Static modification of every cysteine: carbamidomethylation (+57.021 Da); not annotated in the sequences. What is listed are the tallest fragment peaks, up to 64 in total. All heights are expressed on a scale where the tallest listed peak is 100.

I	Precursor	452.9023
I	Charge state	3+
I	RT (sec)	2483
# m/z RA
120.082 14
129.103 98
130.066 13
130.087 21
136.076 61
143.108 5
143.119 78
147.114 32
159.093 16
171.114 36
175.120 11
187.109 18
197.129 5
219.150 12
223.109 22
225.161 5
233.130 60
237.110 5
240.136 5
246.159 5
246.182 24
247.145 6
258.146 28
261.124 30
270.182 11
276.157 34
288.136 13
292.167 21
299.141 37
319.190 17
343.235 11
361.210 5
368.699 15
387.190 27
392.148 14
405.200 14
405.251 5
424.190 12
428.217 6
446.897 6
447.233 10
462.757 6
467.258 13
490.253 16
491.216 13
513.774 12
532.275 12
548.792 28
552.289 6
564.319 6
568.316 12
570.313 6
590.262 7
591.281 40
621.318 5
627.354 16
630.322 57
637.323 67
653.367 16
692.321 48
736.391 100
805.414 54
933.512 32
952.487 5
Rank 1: PYYKLTWEEK
Chance of being right: 99%
PTMs: none
Chemical formula: C66H93N13O18
Theoretical neutral mass: 1355.6762 Da
Matched intensity: 53%
Protein match: Protein HEXIM1 (HEXIM1, O94992)
Residues: 166-175
Organism: Homo sapiens
Observed mass: 1355.685 Da
Residues the ladder does not order: L5-T6
Peak assignments:
147.11	y1
276.16	y2
405.20	y3
591.28	y4
805.41	y6
933.51	y7
467.26	y7++
548.79	y8++
630.32	y9++
261.12	b2
424.19	b3
552.29	b4
129.10	y1-H2O
130.09	y1-NH3
258.15	y2-H2O
130.07	y2-NH3++
387.19	y3-H2O
621.32	y9-H2O++
532.28	b8-H2O++
233.13	a2
446.90	p-H2O+++
288.14	internal-TW
292.17	internal-YK
343.24	internal-KLT
405.25	internal-YKL
568.32	internal-YYKL
136.08	imm Y
159.09	imm W

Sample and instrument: The specimen is from Homo sapiens. Protease: trypsin. Fragmented using HCD.